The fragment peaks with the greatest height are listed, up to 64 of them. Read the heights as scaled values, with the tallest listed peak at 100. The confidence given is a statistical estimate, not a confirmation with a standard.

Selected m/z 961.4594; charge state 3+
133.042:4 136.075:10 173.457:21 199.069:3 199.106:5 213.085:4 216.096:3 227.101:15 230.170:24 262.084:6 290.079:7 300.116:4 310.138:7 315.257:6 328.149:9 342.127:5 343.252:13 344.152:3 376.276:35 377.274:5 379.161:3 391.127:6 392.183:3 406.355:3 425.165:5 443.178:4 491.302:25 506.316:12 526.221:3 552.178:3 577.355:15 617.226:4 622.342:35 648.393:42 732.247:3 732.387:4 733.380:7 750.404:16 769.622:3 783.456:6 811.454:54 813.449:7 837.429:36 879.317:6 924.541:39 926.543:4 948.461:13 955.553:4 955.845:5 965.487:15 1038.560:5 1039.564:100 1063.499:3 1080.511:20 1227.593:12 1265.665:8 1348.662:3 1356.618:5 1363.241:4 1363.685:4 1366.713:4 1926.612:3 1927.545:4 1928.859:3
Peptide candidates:
* [+229.1629]-IYAAYIDPETC[+57.0215]EFDQSQMDK[+229.1629] - confident
PTMs: a TMT 6/10/11-plex tag on the N-terminus, carbamidomethylation on C11 and a TMT 6/10/11-plex tag on K20
Theoretical neutral mass: 2881.3556 Da
Matched intensity: 86%
Bond coverage: 18 of 19
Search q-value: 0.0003
Neutral mass: 2881.356 Da
Annotation:
133.042,immonium C(cam)
136.075,immonium Y
199.106,int. PE-CO
213.085,int. DP
216.096,int. QS
227.101,int. PE
230.170,cleaved tag
262.084,int. TC[+57.0215]
290.079,int. C[+57.0215]E
310.138,int. PET-H2O
315.257,a_1
328.149,int. PET
342.127,int. DPE
343.252,b_1
376.276,y_1
391.127,int. ETC[+57.0215]
392.183,int. YID
443.178,int. DPET
491.302,y_2
506.316,b_2
552.178,int. C[+57.0215]EFD
577.355,b_3
617.226,int. PETC[+57.0215]E
622.342,y_3
648.393,b_4
732.387,y_4-H2O
733.380,y_4-NH3
750.404,y_4
783.456,a_5
811.454,b_5
837.429,y_5
924.541,b_6
948.461,y_6-NH3
965.487,y_6
1039.564,b_7
1063.499,y_7-NH3
1080.511,y_7
1227.593,y_8
1265.665,b_9
1356.618,y_9
1366.713,b_10

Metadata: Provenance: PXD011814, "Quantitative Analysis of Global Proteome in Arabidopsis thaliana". The specimen is from Arabidopsis thaliana. Recorded for this sample: material: seedling. Proteolysis was carried out with trypsin. Fragmentation by HCD; spectra measured on Q Exactive.